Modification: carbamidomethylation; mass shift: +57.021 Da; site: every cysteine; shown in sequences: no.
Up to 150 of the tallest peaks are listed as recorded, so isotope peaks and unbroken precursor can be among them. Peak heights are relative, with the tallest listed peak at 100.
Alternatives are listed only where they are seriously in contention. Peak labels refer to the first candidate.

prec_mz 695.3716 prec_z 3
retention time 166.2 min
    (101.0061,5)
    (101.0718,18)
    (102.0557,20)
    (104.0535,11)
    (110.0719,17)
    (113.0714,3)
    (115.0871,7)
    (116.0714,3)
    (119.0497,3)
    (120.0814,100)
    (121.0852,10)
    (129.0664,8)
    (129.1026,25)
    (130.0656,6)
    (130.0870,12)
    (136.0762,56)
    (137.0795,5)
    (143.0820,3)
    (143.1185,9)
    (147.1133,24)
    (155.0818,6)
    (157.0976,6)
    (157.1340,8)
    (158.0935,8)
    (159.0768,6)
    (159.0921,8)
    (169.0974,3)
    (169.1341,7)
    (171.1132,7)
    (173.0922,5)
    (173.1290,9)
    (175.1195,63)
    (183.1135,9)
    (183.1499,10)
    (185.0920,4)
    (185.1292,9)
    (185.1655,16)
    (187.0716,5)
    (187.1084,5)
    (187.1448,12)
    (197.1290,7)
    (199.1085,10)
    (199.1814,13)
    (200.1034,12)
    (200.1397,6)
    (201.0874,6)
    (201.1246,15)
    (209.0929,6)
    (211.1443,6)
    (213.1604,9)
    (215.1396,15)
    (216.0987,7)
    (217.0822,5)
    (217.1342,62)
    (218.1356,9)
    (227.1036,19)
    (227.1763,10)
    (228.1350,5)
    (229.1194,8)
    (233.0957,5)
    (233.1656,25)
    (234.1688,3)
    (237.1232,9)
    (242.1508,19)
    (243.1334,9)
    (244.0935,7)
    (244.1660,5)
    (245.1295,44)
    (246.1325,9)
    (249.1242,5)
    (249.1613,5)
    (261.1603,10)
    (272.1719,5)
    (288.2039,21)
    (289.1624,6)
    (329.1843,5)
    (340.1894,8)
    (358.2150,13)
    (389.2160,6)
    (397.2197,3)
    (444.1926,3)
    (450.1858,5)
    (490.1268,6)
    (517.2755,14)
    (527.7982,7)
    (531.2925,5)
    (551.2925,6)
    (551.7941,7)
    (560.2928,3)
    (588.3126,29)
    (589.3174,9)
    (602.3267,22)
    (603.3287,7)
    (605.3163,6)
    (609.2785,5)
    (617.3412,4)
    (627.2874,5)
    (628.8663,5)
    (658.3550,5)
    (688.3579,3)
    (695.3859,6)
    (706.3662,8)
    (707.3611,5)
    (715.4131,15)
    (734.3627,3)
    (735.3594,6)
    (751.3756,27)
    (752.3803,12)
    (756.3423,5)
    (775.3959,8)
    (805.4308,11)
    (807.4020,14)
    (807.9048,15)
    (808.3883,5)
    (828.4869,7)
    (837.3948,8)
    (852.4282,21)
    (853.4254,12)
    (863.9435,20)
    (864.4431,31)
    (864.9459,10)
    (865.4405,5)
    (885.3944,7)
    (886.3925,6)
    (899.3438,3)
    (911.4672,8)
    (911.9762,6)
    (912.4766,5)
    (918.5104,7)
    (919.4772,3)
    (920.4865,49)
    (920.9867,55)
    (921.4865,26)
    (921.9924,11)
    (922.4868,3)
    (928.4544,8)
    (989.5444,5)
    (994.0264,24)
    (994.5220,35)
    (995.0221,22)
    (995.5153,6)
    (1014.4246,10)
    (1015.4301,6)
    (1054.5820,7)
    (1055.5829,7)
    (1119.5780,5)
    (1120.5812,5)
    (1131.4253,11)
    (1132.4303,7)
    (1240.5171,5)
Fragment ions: 175.12 y(1) +R, 389.22 y(3) +VD, 517.28 y(4) +Q, 588.31 y(5) +A, 751.38 y(6) +Y, 852.43 y(7) +T, 807.40 y(13)^2, 863.94 y(14)^2 +L, 920.49 y(15)^2 +L, 994.03 y(16)^2 +F, 245.13 b(2) +PF, 358.22 b(3) +L, 1119.58 b(9), 560.29 b(9)^2, 158.09 y(1)-NH3, 551.29 b(9)-H2O^2, 658.36 b(11)-H2O^2, 217.13 a(2), 187.14 int. TL-CO, 197.13 int. TL-H2O, 199.18 int. LL-CO, 200.10 int. AQ, 200.14 int. QV-CO, 215.14 int. TL, 227.18 int. LL, 228.14 int. QV, 233.17 int. FL-CO, 261.16 int. FL, 101.07 imm. Q, 102.06 imm. E, 120.08 imm. F, 136.08 imm. Y, 121.09 imm. F isotope, 137.08 imm. Y isotope, 218.14 a(2) isotope, 234.17 int. FL-CO isotope, 246.13 b(2) isotope, 551.79 b(9)-H2O^2 isotope, 589.32 y(5) isotope, 752.38 y(6) isotope, 807.90 y(13)^2 isotope, 853.43 y(7) isotope, 864.44 y(14)^2 isotope, 864.95 y(14)^2 2nd isotope, 865.44 y(14)^2 3rd isotope, 920.99 y(15)^2 isotope, 921.49 y(15)^2 2nd isotope, 921.99 y(15)^2 3rd isotope, 994.52 y(16)^2 isotope, 995.02 y(16)^2 2nd isotope, 995.52 y(16)^2 3rd isotope, 1120.58 b(9) isotope
Best hit: PFLLFRDETLTYAQVDR
ID confidence: secure
Theoretical neutral mass: 2083.0738 Da
Backbone bonds with an ion: 11 of 16
Protein's organism: Homo sapiens
Observed mass: 2083.093 Da

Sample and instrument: Species sampled: Homo sapiens. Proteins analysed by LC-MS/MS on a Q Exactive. The enzyme used for digestion was trypsin. Tandem mass spectra were obtained by HCD.